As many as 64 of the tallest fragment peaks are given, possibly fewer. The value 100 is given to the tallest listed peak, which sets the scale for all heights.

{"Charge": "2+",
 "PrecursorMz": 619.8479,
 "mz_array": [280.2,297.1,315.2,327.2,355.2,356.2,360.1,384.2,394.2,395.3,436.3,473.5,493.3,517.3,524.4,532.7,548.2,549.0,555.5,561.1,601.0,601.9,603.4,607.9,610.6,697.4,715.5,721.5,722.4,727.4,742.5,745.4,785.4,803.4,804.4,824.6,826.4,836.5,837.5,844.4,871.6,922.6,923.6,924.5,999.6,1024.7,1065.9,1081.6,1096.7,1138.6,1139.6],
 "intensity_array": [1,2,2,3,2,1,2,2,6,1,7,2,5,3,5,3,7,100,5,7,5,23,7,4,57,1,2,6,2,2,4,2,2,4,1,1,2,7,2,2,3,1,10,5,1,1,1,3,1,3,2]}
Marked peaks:
524.4,y4
742.5,y6
871.6,y7
436.3,y7²⁺
549.0,y10²⁺
610.6,precursor-H2O²⁺
What it could be:
1. AAPGAEFAPNK(+4)R(+6) | firm, 99%
Modified residues: a SILAC label on K11 and a heavy SILAC label on R12
Molecular formula: C48[13C]6H81[2H]4N17O16
Theoretical neutral mass: 1237.6813 Da
Mass error: -0.0 ppm
Backbone bonds with an ion: 4 of 11
Protein match: Non-POU domain-containing octamer-binding protein (NONO, Q15233)
Location: 457-468
Precursor neutral mass: 1237.681 Da
Order not fixed by the main ion series: P3-A5, F7-A8, P9-R12

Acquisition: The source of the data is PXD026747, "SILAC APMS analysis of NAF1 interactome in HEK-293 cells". The sample was sourced from Homo sapiens. Sample details: strain: Flp-In T-REx 293; material: cells; time: 3 h induction. Cleaved with trypsin. MS/MS acquired on LTQ Orbitrap Elite. MS2 resolution: low (0.5 m/z tolerance).